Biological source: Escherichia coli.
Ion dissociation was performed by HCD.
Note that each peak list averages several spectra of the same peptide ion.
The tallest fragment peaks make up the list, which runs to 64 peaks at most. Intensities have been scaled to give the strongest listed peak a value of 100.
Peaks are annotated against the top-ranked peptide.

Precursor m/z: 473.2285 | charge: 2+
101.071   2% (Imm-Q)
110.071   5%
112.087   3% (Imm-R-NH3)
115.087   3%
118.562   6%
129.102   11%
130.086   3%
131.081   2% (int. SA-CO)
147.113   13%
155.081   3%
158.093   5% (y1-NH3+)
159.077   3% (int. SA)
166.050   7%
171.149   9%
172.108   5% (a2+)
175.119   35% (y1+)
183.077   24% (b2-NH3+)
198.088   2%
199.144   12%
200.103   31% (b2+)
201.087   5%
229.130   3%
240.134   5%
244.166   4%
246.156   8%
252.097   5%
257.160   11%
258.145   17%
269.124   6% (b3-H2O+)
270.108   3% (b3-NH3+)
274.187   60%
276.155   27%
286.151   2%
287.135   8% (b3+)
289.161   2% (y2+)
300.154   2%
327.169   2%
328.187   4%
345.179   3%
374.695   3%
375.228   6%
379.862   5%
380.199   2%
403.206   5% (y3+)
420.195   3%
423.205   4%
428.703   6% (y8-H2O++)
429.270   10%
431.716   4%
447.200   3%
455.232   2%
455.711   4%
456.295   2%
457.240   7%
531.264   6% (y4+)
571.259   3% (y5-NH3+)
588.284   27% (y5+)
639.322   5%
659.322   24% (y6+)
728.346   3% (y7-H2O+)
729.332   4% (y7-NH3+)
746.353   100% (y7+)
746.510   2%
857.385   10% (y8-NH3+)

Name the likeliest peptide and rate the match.
1) AQSAGQNNR - high, 99%

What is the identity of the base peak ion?
Ion: y7+. m/z: 746.353. Corresponds to the last 7 residues (SAGQNNR), charge 1+.